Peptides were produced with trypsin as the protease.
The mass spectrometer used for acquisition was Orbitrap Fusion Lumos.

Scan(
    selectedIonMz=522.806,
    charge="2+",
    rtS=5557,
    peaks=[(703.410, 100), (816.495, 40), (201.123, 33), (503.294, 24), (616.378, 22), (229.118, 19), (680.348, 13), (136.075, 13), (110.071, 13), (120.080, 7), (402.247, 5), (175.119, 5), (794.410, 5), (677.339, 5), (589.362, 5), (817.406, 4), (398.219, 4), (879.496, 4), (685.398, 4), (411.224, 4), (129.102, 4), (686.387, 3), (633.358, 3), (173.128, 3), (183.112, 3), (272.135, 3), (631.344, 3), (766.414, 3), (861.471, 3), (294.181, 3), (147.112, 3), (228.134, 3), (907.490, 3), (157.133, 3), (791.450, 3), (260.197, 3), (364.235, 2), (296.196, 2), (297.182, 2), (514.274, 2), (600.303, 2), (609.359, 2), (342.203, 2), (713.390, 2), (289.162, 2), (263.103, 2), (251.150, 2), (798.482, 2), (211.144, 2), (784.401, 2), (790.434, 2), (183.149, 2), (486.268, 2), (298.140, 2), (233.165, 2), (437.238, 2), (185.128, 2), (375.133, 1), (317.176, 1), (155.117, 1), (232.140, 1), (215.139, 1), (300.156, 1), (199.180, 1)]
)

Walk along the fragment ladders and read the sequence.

Precursor m/z = 522.806, charge = 2+, neutral mass = 1043.597 Da.

y series, read from the C-terminus, beginning at water plus a proton (19.018):
y1 175.119: +156.101 = R
y2 289.162: +114.043 = N
y3 402.247: +113.085 = L/I
y4 503.294: +101.047 = T
y5 616.378: +113.084 = L/I
y6 703.410: +87.032 = S
y7 816.495: +113.085 = L/I
From: last y ion; to: whole peptide (MH+); difference: 228.11 = a gap (could be D + L/I, or E + V, or M + P, in either order)

With a proton (1.007) as the starting point, the b ladder from the N-terminus reads:
b2 229.118: +228.111 = a gap (could be D + L/I, or E + V, or M + P, in either order)
b3 342.203: +113.085 = L/I

Combined: {228.111}LSLTLNR. These steps give only the mass of each gap. I and L are not distinguished.

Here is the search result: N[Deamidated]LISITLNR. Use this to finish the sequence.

- N[Deamidated]L: calculated 228.111, observed 228.111
The peptide's calculated mass is 1043.598 Da.

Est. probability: 98%
Identified fragments: y6 = 703.410, y7 = 816.495, a2 = 201.123, y4 = 503.294, y5 = 616.378, b2 = 229.118, y3 = 402.247, y1 = 175.119, y6-H2O = 685.398, b4-H2O = 411.224, y6-NH3 = 686.387, y2-NH3 = 272.135, int LN = 228.134, b3 = 342.203, y2 = 289.162, y7-H2O = 798.482, y4-NH3 = 486.268, int IT = 215.139